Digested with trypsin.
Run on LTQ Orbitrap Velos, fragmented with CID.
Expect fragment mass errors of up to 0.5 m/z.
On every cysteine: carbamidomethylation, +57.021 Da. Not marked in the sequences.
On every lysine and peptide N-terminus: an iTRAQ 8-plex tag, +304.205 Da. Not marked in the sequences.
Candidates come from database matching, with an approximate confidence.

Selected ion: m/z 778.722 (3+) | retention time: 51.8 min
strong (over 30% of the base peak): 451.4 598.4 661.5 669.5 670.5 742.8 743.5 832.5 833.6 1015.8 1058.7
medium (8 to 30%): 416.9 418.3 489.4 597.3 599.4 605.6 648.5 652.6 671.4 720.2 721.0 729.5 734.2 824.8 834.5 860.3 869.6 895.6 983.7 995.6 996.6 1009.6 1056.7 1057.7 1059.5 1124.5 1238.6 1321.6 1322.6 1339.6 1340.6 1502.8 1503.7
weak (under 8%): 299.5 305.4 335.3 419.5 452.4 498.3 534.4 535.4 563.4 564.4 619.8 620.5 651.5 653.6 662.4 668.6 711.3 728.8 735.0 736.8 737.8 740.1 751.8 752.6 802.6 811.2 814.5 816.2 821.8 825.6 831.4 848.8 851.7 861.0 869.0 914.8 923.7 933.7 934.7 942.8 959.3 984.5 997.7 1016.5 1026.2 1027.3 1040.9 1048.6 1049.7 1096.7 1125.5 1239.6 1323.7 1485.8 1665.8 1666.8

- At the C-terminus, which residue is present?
  Residue: lysine (K).

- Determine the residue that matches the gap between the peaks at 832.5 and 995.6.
  Observed 163.1, residue mass 163.1, matched to tyrosine (Y).

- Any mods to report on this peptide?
  The answer is yes: oxidation on M13.

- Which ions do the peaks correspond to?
  y_1 +K 451.4; y_2 +M(+15.99) 598.4; y_3 +A 669.5; y_3++ 335.3; y_4 +Y 832.5; y_4++ 416.9; y_5 +Y 995.6; y_5++ 498.3; y_6 +T 1096.7; y_9++ +NDN 720.2; y_12++ +YNE 923.7; b_1 +L 418.3; b_2 +A 489.4; b_5 +YNE 895.6; b_6 +N 1009.6; b_7 +D 1124.5; b_8 +N 1238.6; b_9 +T 1339.6; b_9++ 670.5; b_10 +Y 1502.8; b_11 +Y 1665.8; b_12++ +A 869.0; y_3-H2O 651.5; y_4-H2O 814.5; b_9-H2O 1321.6; b_9-H2O++ 661.5; b_10-H2O++ 742.8; b_1 isotope 419.5; y_1 isotope 452.4; y_2 isotope 599.4; y_5 isotope 996.6; b_7 isotope 1125.5; b_8 isotope 1239.6; b_9-H2O isotope 1322.6; b_9 isotope 1340.6; b_10 isotope 1503.7; b_11 isotope 1666.8

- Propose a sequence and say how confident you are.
  * LAYNENDNTYYAM(+15.99)K (0.99)

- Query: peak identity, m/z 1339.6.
  The peak at m/z 1339.6 belongs to b_9, i.e. the first 9 residues (LAYNENDNT), charge 1+.

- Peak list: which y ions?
  y1, y2, y3, y4, y5, y6, y9 and y12.

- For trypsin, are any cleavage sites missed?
  Missed cleavages: none.

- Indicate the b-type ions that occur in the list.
  b1, b2, b5, b6, b7, b8, b9, b10, b11 and b12.